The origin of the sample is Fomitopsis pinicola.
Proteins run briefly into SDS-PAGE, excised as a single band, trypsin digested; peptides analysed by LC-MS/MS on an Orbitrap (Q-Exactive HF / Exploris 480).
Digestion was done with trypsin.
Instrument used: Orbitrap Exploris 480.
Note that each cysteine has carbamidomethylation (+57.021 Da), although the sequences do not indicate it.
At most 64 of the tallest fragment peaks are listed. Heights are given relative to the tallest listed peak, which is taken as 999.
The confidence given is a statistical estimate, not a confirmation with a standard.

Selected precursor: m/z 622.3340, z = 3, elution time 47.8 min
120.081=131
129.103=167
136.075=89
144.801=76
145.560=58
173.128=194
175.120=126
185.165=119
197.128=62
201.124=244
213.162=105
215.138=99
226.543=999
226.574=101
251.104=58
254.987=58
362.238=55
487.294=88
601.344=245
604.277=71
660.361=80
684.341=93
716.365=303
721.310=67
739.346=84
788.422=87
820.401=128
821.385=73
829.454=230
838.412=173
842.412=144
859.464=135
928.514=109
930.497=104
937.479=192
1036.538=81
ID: LTNHADSVVVLDNGALAR [secure, 99%]
Modifications: none; Monoisotopic mass: 1863.9803 Da; Precursor error: -0.1 ppm; Intensity explained: 38%; Backbone bonds with an ion: 9 of 17; Order not shown by the fragments: L1-T2, N3-S7, G14-A17
Fragment assignments: 175.12 y1, 197.13 b2-H2O, 215.14 b2, 487.29 y5, 601.34 y6, 716.37 y7, 739.35 b7, 820.40 b8-H2O, 821.39 b8-NH3, 829.45 y8, 838.41 b8, 928.51 y9, 937.48 b9, 1036.54 b10